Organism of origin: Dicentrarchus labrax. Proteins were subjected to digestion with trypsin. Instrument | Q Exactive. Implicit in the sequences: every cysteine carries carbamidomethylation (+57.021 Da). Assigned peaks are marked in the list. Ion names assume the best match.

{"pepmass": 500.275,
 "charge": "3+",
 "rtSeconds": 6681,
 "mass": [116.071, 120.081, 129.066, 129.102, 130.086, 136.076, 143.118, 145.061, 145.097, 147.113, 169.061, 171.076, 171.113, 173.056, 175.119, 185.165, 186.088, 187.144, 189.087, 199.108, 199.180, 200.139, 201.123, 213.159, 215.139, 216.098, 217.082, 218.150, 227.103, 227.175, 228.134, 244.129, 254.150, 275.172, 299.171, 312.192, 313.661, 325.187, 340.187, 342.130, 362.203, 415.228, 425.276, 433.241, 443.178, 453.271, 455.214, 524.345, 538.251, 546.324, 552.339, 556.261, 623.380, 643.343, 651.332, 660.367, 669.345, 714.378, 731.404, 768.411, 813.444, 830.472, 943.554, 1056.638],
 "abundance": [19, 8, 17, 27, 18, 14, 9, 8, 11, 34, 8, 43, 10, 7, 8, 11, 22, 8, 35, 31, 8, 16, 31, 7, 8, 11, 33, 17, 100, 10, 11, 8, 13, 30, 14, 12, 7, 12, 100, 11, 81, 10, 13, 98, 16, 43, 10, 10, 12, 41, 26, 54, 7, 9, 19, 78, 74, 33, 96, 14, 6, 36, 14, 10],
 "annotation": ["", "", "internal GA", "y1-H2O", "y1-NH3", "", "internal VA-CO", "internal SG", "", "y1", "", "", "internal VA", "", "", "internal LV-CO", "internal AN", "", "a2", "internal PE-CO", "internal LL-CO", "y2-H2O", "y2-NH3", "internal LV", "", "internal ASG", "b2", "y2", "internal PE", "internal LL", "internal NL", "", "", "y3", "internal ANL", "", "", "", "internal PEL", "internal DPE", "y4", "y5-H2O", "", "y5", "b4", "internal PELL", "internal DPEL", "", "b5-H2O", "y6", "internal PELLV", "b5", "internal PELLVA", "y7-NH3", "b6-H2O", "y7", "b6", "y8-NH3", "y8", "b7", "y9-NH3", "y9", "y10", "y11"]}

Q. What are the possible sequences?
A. TDPELLVANLASGAK
Probability correct: 99%
Other possibilities: none

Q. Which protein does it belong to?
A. Fatty acid synthase (A0A8C4H7B7), residues 1355 to 1369; number of other genes with the same peptide: 5.